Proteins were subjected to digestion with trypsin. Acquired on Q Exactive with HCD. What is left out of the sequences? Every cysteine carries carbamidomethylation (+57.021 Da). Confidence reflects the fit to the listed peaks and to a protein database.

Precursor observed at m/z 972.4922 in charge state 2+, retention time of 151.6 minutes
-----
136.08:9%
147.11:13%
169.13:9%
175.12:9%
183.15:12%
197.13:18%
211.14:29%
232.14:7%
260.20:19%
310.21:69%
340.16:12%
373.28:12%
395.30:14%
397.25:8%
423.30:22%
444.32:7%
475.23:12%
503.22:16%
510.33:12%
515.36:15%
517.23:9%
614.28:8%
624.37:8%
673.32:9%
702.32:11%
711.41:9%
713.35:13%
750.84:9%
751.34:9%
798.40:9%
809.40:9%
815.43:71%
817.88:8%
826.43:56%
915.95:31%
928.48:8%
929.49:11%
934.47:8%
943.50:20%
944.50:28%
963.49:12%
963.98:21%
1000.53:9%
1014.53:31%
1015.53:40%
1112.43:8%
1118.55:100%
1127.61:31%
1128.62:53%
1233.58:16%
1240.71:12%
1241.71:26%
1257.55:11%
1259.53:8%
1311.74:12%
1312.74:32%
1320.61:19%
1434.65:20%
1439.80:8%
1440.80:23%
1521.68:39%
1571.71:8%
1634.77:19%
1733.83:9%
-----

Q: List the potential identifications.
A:
* IPVLSNSDPSGCSDAALLK, confident

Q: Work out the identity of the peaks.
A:
ion	m/z
y11	1118.55
b3	310.21
b8	826.43
y15	1521.68
y18(2+)	915.95
b2	211.14
b4	423.30
parent-NH3(2+)	963.98
y14	1434.65
y16	1634.77
y13	1320.61
y2	260.20
internal PV	197.13
y12	1233.58
y5	515.36
a4	395.30
y1	147.11
parent-H2O(2+)	963.49
b5	510.33
y3	373.28
a2	183.15
b7	711.41
y17	1733.83
internal PV-CO	169.13
b8-NH3	809.40
y9	934.47
b16	1571.71
b6	624.37
y16(2+)	817.88
internal PVLS	397.25
y4	444.32
Likely co-fragmented peptide: GGGPAYQAILAQPSGTLQGR/2 at m/z 971.51, with y1 175.12, y2 232.14, b5 340.16, b6 503.22, b8 702.32, y8 815.43, b10 928.48, y9 943.50, y10 1014.53, y11 1127.61, y12 1240.71, y13 1311.74, y14 1439.80